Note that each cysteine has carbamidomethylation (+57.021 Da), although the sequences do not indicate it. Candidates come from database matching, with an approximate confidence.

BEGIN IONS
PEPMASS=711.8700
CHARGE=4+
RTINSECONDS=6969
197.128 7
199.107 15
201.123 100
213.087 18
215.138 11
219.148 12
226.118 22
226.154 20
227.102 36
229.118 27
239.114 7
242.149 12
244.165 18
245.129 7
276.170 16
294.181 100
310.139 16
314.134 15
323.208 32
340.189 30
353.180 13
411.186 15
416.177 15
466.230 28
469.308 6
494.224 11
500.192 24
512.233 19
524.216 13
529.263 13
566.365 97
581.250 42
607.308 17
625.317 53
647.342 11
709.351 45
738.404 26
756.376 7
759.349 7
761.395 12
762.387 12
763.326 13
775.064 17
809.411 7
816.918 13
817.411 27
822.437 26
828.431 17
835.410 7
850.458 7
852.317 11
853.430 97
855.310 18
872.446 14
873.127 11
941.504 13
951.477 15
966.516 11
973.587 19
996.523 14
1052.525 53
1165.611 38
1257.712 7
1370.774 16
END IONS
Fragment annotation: 197.128: internal TL-H2O, 201.123: a(2)+, 213.087: internal PD, 215.138: internal TL, 229.118: b(2)+, 276.170: y(2)-H2O+, 294.181: y(2)+, 310.139: internal PPD, 314.134: internal PDT, 411.186: internal PPDT, 416.177: internal KDGD, 466.230: y(4)+, 512.233: internal PPDTT, 625.317: internal PPDTTL, 709.351: y(6)+, 761.395: y(13)++, 816.918: y(14)-H2O++, 817.411: y(14)-NH3++, 822.437: y(7)+, 835.410: b(8)-H2O+, 853.430: b(8)+, 951.477: y(8)+, 966.516: b(9)+, 996.523: y(17)++, 1052.525: y(9)+, 1165.611: y(10)+
Best hit: DLPPDTTLLDLQ(deam)NNKITEIKDGDFK
Chance of being right: 0.70
Competing matches: DLPPDTTLLDLQNNKITEIKDGDFK isolated at M+1 (0.10); DLPPDTTLLDLQN(deam)NKITEIKDGDFK (0.10); DLPPDTTLLDLQNN(deam)KITEIKDGDFK (0.05)
Protein: Decorin (DCN, P07585)
Protein's organism: Homo sapiens
Measured neutral mass: 2843.451 Da

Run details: Sample: Homo sapiens. Experimental condition: material: lymph node metastasis tissue; clinical group: metastatic melanoma; extract: tryptic peptides, SCX fractionated; method: nano-LC C18, Q Exactive top10 DDA; fraction: SCX fraction 100 mM KCl. Cleaved with trypsin. Peptides were fragmented with HCD.